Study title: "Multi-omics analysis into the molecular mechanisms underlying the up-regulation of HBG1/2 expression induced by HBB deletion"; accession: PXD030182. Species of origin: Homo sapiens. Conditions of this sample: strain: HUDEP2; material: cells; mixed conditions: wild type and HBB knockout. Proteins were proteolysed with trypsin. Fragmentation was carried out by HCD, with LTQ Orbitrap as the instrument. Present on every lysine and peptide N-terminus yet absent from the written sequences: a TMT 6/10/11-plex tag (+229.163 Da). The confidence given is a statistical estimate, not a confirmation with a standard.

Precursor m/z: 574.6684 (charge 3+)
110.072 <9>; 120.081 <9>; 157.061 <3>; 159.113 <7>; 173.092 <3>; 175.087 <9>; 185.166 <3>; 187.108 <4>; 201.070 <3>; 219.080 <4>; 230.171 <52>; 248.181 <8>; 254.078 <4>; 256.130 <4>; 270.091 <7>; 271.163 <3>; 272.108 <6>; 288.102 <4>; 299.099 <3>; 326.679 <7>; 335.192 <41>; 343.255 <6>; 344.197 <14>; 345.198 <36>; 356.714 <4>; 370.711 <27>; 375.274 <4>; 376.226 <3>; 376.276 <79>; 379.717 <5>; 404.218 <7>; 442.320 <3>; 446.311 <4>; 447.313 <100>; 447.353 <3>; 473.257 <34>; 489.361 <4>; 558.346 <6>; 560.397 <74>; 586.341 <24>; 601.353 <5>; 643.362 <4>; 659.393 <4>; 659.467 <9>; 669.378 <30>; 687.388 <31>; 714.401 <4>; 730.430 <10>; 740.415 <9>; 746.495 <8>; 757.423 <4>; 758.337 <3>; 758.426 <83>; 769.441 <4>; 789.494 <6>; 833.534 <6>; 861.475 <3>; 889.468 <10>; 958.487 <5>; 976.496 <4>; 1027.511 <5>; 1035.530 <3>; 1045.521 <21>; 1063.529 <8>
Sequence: N[Deamidated]QLTAMSSVLAK - firm, 99%
Chemical formula: C69[13C]8H134N16[15N]2O23S
Precursor mass error: +2.0 ppm
Explained intensity: 74%
Bonds covered: 11 of 11
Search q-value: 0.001
Protein match: Eukaryotic translation initiation factor 3 subunit A (EIF3A, Q14152)
Protein positions: 521-532
Ions assigned:
376.276 → y_1
447.313 → y_2
560.397 → y_3
659.467 → y_4
746.495 → y_5
833.534 → y_6
345.198 → b_1
473.257 → b_2
586.341 → b_3
687.388 → b_4
758.426 → b_5
889.468 → b_6
976.496 → b_7
1063.529 → b_8
669.378 → b_4-H2O
740.415 → b_5-H2O
958.487 → b_7-H2O
1045.521 → b_8-H2O
558.346 → a_3
659.393 → a_4
730.430 → a_5
861.475 → a_6
1035.530 → a_8
159.113 → int(SV-CO)
173.092 → int(TA)
187.108 → int(SV)
201.070 → int(MS-H2O)
219.080 → int(MS)
230.171 → whole tag